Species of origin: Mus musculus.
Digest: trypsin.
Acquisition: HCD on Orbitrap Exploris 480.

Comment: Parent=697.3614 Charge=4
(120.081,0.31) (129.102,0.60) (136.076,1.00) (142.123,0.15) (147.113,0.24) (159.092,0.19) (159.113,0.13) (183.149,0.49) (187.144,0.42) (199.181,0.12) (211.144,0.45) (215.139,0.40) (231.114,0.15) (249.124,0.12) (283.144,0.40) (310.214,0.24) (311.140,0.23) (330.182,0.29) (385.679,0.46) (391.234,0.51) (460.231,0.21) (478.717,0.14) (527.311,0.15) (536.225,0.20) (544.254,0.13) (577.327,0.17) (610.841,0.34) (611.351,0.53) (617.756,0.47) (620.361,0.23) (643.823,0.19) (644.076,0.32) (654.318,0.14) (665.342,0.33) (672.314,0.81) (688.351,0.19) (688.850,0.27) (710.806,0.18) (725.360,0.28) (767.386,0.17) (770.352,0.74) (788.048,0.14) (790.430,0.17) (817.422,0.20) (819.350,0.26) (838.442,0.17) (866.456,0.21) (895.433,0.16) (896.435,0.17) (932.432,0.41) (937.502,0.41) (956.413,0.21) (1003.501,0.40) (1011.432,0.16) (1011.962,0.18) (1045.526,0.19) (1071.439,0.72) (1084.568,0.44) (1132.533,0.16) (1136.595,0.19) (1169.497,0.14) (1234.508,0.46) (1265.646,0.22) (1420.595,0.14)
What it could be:
  LTPLVLKPFGNSVSVYN[Deamidated]GEPEHMEK	0.90
PTMs: deamidation on N17
Intensity explained: 41%
Backbone bonds with an ion: 9 of 24
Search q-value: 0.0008
Residues whose order the peaks leave open: L1-T2, P3-L4, V5-V13, S14-V15, G18-E19, P20-E21, H22-E24
Annotated peaks: {"120.081": "immonium F", "129.102": "y(1)-H2O", "136.076": "immonium Y", "147.113": "y(1)", "187.144": "a(2)", "215.139": "b(2)", "310.214": "internal-PLV", "385.679": "y(6)²⁺", "478.717": "y(8)²⁺", "536.225": "y(9)²⁺", "544.254": "y(4)", "617.756": "y(10)²⁺", "643.823": "y(23)⁴⁺", "644.076": "y(23)⁴⁺ isotope", "710.806": "y(12)²⁺", "770.352": "y(6)", "788.048": "y(21)³⁺", "956.413": "y(8)", "1071.439": "y(9)", "1234.508": "y(10)", "1420.595": "y(12)"}